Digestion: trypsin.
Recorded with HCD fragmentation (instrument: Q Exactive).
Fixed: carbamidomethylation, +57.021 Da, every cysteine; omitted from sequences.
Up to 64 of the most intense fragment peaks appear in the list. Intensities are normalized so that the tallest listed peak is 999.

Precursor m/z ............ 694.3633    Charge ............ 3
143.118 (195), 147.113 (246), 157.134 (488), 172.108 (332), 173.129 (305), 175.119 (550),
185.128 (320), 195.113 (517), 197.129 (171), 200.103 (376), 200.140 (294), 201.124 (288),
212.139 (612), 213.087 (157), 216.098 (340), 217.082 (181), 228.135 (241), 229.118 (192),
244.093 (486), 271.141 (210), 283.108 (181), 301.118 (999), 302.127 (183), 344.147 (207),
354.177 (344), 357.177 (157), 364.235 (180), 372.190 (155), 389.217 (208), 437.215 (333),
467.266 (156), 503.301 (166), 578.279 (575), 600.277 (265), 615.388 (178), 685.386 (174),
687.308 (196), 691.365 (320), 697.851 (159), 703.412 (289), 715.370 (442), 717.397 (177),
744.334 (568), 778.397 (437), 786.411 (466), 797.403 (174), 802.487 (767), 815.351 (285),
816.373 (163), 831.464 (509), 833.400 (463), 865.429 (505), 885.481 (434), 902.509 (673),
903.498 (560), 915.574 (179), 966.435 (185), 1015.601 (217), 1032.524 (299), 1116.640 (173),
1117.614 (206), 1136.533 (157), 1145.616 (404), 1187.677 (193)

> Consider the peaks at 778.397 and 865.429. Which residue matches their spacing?
Measured gap 87.032 versus residue mass 87.032: a match to serine (S).

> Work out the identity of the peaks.
ion	m/z
y1 +K	147.113
y5	578.279
y6 +L	691.365
y7 +S	778.397
y8 +S	865.429
b3 +LLH	364.235
b6 +PEL	703.412
b7 +V	802.487
b8 +I	915.574
b10 +DD	1145.616

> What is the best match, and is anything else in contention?
LLHPELVIDDASSLSDTQK (high, 99%)

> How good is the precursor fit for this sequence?
Calculated m/z 694.3635 implies an error of -0.4 ppm.

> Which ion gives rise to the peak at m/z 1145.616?
m/z 1145.616 is assigned as b10, that is, the first 10 residues (LLHPELVIDD), charge 1+.

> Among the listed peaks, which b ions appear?
b3, b6, b7, b8 and b10.